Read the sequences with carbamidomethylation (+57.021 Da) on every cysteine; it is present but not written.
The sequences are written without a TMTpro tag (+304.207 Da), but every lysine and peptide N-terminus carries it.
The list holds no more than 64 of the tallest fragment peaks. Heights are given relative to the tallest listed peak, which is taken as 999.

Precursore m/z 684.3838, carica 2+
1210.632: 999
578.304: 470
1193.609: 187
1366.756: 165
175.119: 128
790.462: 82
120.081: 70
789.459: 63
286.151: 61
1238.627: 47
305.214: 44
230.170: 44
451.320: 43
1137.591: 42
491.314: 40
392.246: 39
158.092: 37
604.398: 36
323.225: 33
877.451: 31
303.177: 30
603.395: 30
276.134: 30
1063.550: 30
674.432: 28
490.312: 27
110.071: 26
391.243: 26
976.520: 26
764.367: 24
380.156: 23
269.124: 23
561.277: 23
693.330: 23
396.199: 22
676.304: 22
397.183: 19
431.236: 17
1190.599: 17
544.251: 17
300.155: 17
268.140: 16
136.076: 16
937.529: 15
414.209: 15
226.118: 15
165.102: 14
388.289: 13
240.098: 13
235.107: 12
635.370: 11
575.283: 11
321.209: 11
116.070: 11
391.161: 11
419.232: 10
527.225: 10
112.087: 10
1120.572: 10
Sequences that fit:
- SVLADFQQR (99%)
PTMs: only the fixed ones; Explained intensity: 38%; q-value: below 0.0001; Observed mass: 1366.753 Da; Order taken from the database: none
Fragment assignments:
1210.632: 999 n/a
578.304: 470 y4
1193.609: 187 n/a
1366.756: 165 n/a
175.119: 128 y1
790.462: 82 b5
120.081: 70 F immonium
789.459: 63 n/a
286.151: 61 y2-NH3
1238.627: 47 n/a
305.214: 44 whole tag
230.170: 44 n/a
451.320: 43 n/a
1137.591: 42 n/a
491.314: 40 b2
392.246: 39 b1
158.092: 37 y1-NH3
604.398: 36 b3
323.225: 33 n/a
877.451: 31 y7
303.177: 30 y2
603.395: 30 n/a
276.134: 30 n/a
1063.550: 30 n/a
674.432: 28 n/a
490.312: 27 n/a
110.071: 26 n/a
391.243: 26 n/a
976.520: 26 y8
764.367: 24 y6
380.156: 23 n/a
269.124: 23 n/a
561.277: 23 y4-NH3
693.330: 23 y5
396.199: 22 n/a
676.304: 22 y5-NH3
397.183: 19 n/a
431.236: 17 y3
1190.599: 17 n/a
544.251: 17 n/a
300.155: 17 LAD internal
268.140: 16 n/a
136.076: 16 n/a
937.529: 15 b6
414.209: 15 y3-NH3
226.118: 15 n/a
165.102: 14 n/a
388.289: 13 n/a
240.098: 13 n/a
235.107: 12 n/a
635.370: 11 n/a
575.283: 11 n/a
321.209: 11 n/a
116.070: 11 n/a
391.161: 11 DFQ internal
419.232: 10 n/a
527.225: 10 n/a
112.087: 10 R-NH3 immonium
1120.572: 10 n/a

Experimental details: Biological source: Mus musculus. Recorded for this sample: material: chondrocytes; extract: total protein (unenriched); fraction: 06. Peptides were produced with trypsin as the protease. Spectra were acquired on Orbitrap Fusion Lumos.